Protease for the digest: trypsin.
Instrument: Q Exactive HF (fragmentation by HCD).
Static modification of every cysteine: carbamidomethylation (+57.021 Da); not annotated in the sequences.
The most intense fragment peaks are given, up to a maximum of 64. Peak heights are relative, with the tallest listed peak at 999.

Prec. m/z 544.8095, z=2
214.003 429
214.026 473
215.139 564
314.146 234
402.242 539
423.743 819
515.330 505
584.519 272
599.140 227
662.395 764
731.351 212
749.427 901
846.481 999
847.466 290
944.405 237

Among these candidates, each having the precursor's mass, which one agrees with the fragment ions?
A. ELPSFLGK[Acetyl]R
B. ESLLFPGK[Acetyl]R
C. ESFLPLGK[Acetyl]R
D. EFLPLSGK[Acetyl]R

Chosen: A (ELPSFLGK[Acetyl]R).

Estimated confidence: firm, 99%
Annotated peaks: 215.139: a2 | 402.242: y3 | 423.743: y7++ | 515.330: y4 | 662.395: y5 | 749.427: y6 | 846.481: y7